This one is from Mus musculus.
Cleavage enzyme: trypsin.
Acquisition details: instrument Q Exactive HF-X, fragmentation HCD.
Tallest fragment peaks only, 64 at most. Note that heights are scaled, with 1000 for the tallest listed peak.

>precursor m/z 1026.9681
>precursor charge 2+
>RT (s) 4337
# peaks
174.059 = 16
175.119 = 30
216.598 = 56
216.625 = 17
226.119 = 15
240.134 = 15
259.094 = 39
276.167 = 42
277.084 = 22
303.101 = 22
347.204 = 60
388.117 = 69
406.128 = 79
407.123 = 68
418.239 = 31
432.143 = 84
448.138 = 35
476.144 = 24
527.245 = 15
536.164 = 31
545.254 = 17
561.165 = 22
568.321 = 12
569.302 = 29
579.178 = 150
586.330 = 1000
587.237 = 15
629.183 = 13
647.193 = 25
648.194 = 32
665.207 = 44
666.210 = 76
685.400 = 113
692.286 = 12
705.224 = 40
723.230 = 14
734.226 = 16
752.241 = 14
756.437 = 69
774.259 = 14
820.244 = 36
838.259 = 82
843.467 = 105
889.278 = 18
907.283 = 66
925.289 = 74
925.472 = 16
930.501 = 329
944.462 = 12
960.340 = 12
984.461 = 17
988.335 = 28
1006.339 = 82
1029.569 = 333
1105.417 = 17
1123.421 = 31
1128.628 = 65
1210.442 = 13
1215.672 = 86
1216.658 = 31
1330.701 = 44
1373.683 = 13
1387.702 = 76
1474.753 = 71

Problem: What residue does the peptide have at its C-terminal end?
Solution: The residue is arginine (R).

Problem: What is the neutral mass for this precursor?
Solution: First m/z − 1.00728, then × 2: 2051.922 Da.

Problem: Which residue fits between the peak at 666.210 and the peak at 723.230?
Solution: The difference is 57.020, which corresponds to glycine (G), residue mass 57.021.

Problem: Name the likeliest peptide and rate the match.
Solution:
1) [+42.0106]-MEEM[+15.9949]SGDSVVSSAVPAAATR (confidence 99%)

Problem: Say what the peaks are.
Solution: 174.059 -> b1, 175.119 -> y1, 240.134 -> internal PAA, 259.094 -> internal EE, 276.167 -> y2, 277.084 -> internal EM[+15.9949], 303.101 -> b2, 347.204 -> y3, 388.117 -> internal EEM[+15.9949]-H2O, 406.128 -> internal EEM[+15.9949], 407.123 -> internal M[+15.9949]SGD, 418.239 -> y4, 432.143 -> b3, 561.165 -> b4-H2O, 568.321 -> y6-H2O, 569.302 -> y6-NH3, 579.178 -> b4, 586.330 -> y6, 648.194 -> b5-H2O, 666.210 -> b5, 685.400 -> y7, 705.224 -> b6-H2O, 723.230 -> b6, 756.437 -> y8, 774.259 -> b7-CH4SO, 820.244 -> b7-H2O, 838.259 -> b7, 843.467 -> y9, 907.283 -> b8-H2O, 925.289 -> b8, 930.501 -> y10, 1006.339 -> b9-H2O, 1029.569 -> y11, 1105.417 -> b10-H2O, 1123.421 -> b10, 1128.628 -> y12, 1215.672 -> y13, 1330.701 -> y14, 1387.702 -> y15, 1474.753 -> y16

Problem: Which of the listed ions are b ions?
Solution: b1, b2, b3, b4, b5, b6, b7, b8 and b10.

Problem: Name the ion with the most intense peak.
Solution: m/z 586.330 = y6; the last 6 residues (PAAATR), charge 1+.